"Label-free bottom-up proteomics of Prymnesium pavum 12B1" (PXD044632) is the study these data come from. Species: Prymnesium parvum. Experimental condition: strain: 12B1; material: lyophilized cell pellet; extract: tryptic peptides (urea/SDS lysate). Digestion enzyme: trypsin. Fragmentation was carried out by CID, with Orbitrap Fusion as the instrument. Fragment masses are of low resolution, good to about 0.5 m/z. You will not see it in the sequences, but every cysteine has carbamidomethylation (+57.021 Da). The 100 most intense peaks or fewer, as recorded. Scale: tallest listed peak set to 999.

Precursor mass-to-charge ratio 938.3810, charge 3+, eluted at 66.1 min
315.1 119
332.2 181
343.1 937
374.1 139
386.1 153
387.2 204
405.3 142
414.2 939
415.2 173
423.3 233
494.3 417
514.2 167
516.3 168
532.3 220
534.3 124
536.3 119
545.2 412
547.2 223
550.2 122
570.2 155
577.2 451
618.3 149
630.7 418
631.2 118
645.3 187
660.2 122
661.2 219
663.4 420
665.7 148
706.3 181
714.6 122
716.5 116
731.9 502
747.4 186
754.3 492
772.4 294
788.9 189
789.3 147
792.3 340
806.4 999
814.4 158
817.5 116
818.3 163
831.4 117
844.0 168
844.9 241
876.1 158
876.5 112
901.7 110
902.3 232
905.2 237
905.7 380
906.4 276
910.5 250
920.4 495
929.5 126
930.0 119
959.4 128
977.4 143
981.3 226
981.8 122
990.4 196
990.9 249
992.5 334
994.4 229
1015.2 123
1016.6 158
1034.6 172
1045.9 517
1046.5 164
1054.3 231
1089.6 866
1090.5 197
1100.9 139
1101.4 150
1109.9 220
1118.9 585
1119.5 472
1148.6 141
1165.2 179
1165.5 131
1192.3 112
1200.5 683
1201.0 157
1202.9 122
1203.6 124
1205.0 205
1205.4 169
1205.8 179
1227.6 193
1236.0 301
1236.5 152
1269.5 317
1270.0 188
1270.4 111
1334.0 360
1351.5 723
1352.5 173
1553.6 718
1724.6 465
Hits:
1. CAQ[Ammonia-loss]AYEQCGGKDSDGNPWGTKDEEK	75%
Interpreted peaks: a3+ 315.1 | b3+ 343.1 | y3-H2O+ 387.2 | y3+ 405.3 | b4+ 414.2 | b4+ iso1 415.2 | y9++ 545.2 | b5+ 577.2 | y11++ 630.7 | b6+ 706.3 | y13++ 731.9 | y14++ or y7-NH3+ 789.3 | y7+ 806.4 | y17++ 910.5 | y18++ 990.9 | y8+ 992.5 | b8+ 994.4 | y19++ 1054.3 | y9+ 1089.6 | y9+ iso1 1090.5 | y20++ 1118.9 | y21++ 1200.5 | y10+ 1203.6 | b22++ 1205.0 | y22++ 1236.0 | b11+ 1236.5 | b23++ 1269.5 | b24++ 1334.0 | b12+ 1351.5 | b12+ iso1 1352.5 | b14+ 1553.6 | b16+ 1724.6